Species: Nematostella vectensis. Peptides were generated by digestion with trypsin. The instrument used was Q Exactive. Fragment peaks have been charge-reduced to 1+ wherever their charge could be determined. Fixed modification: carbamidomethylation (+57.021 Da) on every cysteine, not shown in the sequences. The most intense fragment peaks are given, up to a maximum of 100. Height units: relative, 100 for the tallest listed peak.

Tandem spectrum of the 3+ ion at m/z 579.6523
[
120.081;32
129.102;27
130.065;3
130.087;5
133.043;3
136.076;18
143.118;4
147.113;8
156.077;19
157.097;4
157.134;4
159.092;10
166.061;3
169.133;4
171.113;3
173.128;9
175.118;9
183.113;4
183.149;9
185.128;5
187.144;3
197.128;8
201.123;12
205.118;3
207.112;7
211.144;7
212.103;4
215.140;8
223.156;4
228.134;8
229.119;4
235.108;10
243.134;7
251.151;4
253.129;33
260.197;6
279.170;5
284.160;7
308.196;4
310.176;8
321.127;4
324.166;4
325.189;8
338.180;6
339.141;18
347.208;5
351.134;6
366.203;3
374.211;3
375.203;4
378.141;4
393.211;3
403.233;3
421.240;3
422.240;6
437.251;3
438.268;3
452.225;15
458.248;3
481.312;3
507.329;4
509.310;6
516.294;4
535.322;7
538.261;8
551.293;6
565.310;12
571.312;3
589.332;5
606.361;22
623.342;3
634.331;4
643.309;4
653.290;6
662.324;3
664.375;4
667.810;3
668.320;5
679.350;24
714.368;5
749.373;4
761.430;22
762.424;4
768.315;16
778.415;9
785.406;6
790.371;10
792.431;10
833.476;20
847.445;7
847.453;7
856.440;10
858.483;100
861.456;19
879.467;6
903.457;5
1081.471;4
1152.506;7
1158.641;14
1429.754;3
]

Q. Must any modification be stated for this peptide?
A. No modification to report.

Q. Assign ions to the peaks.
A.
y1 +H	156.077
y2 +P	253.129
y3 +A	324.166
y4 +L	437.251
y5 +N	551.293
y6 +L	664.375
y7 +P	761.430
y8 +P	858.483
b3 +NSH	339.141
b4 +I	452.225
b5 +L	565.310
b6 +N	679.350
b7 +L	792.431
b8 +S	879.467
b3-H2O	321.127
b6-NH3	662.324
b8-H2O	861.456
PPL internal	308.196
PLN internal	325.189
SHI internal	338.180
PPLN internal	422.240
PLNL internal	438.268
PLNLA internal	509.310
PPLNL internal	535.322
PPLNLA internal	606.361

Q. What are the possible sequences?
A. NSHILNLSPPLNLAPH (confidence 0.99)